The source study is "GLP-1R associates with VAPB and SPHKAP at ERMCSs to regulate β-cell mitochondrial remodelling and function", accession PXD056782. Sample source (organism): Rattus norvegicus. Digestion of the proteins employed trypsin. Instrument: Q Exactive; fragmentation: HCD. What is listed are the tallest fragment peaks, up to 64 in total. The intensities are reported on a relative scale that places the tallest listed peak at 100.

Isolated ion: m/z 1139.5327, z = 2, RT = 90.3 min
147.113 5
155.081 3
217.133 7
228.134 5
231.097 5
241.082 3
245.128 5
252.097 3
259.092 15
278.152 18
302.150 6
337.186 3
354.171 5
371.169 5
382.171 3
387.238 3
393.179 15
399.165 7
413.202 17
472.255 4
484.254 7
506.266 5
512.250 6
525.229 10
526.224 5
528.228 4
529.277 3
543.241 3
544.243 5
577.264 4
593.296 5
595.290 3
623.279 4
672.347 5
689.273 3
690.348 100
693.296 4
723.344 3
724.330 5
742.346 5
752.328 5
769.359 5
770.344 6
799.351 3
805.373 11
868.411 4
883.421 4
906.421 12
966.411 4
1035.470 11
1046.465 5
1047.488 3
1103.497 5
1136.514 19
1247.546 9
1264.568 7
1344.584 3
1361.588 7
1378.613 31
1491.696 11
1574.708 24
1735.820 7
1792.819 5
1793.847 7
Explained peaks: 147.11: y1 | 278.15: y2 | 393.18: y3 | 506.27: y4 | 593.30: y5 | 690.35: y6 | 805.37: y7 | 906.42: y8 | 1035.47: y9 | 1136.51: y10 | 1264.57: y11 | 1378.61: y12 | 1491.70: y13 | 1735.82: y15 | 868.41: y15^2 | 259.09: b2 | 543.24: b5 | 1247.55: y11-NH3 | 1361.59: y12-NH3 | 241.08: b2-H2O | 525.23: b5-H2O | 883.42: b8-NH3 | 231.10: a2 | 155.08: int GP | 217.13: int PF-CO | 228.13: int LN | 245.13: int PF | 302.15: int GPF | 413.20: int DPSL | 472.26: int PFLN | 544.24: int PSLDM
Suggested sequence: EELNGPFLNQTETDPSLDMK 0.99
Modifications: none | Precursor mass error: +1.6 ppm | Bonds covered: 15 of 19 | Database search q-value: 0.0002 | Protein: Serine/arginine repetitive matrix 2 (Srrm2, A0A8I6A2Y2) | Residues: 1311-1330 | Organism: Rattus norvegicus | Observed mass: 2277.051 Da | Residues the ladder does not order: L3-G5, P6-F7